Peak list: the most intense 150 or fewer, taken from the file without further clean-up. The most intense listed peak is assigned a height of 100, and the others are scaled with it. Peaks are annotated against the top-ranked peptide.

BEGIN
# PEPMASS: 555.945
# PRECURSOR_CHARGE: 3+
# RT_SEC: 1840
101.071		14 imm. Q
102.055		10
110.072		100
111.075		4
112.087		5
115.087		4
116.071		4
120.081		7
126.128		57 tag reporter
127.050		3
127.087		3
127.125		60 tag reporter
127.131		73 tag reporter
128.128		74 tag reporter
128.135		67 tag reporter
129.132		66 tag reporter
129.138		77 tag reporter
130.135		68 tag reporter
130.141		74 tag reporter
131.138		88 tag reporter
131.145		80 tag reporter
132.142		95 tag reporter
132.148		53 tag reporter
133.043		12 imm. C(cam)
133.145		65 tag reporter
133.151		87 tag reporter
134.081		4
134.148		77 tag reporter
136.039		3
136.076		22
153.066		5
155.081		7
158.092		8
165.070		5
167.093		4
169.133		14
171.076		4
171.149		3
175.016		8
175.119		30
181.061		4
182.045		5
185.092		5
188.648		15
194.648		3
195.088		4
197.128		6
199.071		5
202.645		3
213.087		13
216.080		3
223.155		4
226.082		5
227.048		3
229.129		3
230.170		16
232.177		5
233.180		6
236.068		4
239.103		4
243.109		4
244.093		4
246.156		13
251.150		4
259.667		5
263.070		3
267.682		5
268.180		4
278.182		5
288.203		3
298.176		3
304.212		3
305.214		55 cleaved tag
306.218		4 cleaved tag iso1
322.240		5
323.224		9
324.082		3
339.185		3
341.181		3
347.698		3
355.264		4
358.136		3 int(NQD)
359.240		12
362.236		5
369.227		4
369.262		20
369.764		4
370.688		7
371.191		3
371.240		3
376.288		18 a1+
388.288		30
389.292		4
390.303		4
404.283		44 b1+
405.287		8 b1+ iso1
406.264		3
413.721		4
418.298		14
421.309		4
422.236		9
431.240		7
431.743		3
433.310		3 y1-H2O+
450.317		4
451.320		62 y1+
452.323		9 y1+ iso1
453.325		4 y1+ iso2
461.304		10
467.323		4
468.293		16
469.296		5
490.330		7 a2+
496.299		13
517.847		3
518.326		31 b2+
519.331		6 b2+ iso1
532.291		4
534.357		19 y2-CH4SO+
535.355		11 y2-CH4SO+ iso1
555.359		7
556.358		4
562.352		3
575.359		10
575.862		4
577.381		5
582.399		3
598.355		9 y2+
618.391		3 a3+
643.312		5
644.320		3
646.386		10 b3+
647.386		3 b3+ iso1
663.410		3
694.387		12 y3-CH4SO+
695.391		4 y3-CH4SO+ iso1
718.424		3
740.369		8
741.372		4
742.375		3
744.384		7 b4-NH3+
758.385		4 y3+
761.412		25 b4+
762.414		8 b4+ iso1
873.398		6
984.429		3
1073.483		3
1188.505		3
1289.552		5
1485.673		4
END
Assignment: [TMTpro]-VNQDM[Oxidation]C[Carbamidomethyl]M[Oxidation]K[TMTpro]
Posterior probability: 99%
Modified residues: a TMTpro tag on the N-terminus, oxidation on M5, carbamidomethylation on C6, oxidation on M7 and a TMTpro tag on K8 | Intensity explained: 68% | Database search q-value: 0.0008 | Protein: Lambda-crystallin homolog (CRYL1, Q9Y2S2) | Location: 280-287 | Order taken from the database: none

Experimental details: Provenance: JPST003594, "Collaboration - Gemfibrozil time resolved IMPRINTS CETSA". The sample under study is from Homo sapiens. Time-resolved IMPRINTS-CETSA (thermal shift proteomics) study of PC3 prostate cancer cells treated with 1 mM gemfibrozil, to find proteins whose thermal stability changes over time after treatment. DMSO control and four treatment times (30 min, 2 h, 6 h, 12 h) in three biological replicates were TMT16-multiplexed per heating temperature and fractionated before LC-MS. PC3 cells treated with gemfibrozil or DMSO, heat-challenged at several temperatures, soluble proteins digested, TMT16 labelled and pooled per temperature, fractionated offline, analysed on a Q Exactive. Experimental condition: strain: PC3; fraction: 8. Cleavage enzyme: trypsin. The instrument was Q Exactive, and the fragmentation method was HCD.